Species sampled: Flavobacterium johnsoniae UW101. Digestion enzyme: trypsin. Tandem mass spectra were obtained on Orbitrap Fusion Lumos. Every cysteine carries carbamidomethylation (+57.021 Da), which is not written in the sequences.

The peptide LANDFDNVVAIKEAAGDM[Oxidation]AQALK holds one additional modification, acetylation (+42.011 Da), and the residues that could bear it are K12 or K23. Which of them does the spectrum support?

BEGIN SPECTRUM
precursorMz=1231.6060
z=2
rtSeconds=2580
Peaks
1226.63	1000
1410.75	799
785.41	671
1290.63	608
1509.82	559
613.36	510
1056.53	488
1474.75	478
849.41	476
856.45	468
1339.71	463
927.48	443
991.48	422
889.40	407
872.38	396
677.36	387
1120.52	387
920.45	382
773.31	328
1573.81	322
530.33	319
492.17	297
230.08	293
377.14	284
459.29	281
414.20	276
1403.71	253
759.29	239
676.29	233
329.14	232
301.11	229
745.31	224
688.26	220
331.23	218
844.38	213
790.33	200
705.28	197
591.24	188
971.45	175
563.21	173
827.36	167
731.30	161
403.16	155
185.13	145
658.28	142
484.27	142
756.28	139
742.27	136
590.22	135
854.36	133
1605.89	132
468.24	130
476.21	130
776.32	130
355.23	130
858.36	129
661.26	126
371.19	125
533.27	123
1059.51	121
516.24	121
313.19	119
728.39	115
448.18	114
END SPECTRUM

Modification site K12, peptide LANDFDNVVAIK[Acetyl]EAAGDM[Oxidation]AQALK. Putting the modification on K12 matches y6 at 677.36, y8 at 849.41 and y10 at 991.48; putting it on K23 does not.

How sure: 0.90
What each peak is:
b2	185.13
AND internal	301.11
NVV internal	313.19
DNV internal	329.14
y3	331.23
AIK[Acetyl] internal	355.23
K[Acetyl]EA internal	371.19
NDF internal	377.14
b4	414.20
ANDF internal	448.18
y4	459.29
FDNV internal	476.21
AIK[Acetyl]E internal	484.27
NDFD internal	492.17
y5	530.33
y6-CH4SO	613.36
b6-H2O	658.28
b6	676.29
y6	677.36
y7-CH4SO	728.39
b7-NH3	773.31
y8-CH4SO	785.41
b7	790.33
y8	849.41
y9-CH4SO	856.45
b8-NH3	872.38
b8	889.40
y9	920.45
y10-CH4SO	927.48
b9-NH3	971.45
y10	991.48
y11-CH4SO	1056.53
b10	1059.51
y11	1120.52
y12-CH4SO	1226.63
y12	1290.63
y13-CH4SO	1339.71
y13	1403.71
y14-CH4SO	1410.75
y14	1474.75
y15-CH4SO	1509.82
y15	1573.81